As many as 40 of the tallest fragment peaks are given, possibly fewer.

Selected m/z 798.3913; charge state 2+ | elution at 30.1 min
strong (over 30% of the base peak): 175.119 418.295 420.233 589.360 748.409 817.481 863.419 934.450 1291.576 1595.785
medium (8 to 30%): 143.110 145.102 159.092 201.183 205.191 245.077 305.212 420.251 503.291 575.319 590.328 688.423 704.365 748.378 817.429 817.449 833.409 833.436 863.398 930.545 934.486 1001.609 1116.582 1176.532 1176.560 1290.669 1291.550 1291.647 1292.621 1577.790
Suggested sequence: [iTRAQ8plex]-DVEDEETWIR
Probability correct: 99%
Alternative assignments: none found
Modifications: an iTRAQ 8-plex tag on the N-terminus | Formula: C62[13C]7H106N17[15N]O25 | Mass error: -6.3 ppm | Intensity explained: 18% | Cleavages seen: 5 of 9 | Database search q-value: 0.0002 | Protein: Spectrin alpha, non-erythrocytic 1 (SPTAN1, A0ABI8AFI9) | Organism: Felis catus | Order not fixed by the main ion series: V2-D4, T7-I9
Annotated peaks: y1+ at 175.119, y4+ at 575.319, y5+ at 704.365, y6+ at 833.409, y9+ at 1176.560, b1+ at 420.233, W immonium at 159.092, intact tag at 305.212

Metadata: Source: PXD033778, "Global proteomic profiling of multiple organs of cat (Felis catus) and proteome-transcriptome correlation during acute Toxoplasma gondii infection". Source species: Felis catus. Sample conditions: time: 7 days post-infection. The sample was digested using trypsin. MS instrument: TripleTOF 5600.